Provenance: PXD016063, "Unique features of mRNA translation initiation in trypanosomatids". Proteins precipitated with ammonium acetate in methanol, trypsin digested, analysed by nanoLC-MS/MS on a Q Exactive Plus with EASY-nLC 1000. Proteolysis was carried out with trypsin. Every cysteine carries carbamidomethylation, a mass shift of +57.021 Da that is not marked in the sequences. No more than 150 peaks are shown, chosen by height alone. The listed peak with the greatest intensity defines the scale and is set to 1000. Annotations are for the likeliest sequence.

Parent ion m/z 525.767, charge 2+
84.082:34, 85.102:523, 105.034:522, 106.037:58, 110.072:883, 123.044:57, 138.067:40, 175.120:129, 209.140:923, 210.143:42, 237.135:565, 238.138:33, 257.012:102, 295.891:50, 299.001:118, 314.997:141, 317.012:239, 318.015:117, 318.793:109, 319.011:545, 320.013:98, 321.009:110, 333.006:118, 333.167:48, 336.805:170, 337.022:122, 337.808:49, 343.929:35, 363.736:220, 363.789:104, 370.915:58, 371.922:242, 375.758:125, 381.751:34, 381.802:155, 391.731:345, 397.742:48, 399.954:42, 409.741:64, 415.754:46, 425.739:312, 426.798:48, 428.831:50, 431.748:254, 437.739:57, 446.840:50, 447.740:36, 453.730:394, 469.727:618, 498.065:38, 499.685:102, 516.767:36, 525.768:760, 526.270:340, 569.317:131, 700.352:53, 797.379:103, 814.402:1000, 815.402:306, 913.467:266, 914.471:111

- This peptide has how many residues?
  It has 9 residues.

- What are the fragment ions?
  imm. H = 110.072, y1 = 175.120, a2 = 209.140, a2 13C = 210.143, b2 = 237.135, b2 13C = 238.138, b3-H2O = 333.167, prec-H2O^2 = 516.767, prec^2 = 525.768, prec^2 13C = 526.270, y5 = 569.317, y6 = 700.352, y7-NH3 = 797.379, y7 = 814.402, y7 13C = 815.402, y8 = 913.467, y8 13C = 914.471

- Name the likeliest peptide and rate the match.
  HVNMSGHIR [confident, 99%]

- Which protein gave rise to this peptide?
  40S ribosomal protein S11, putative (Tc00.1047053507837.50, Q4D4L4, Trypanosoma cruzi), residues 43 to 51 (other genes whose proteins hold it: 2).

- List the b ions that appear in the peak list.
  b2.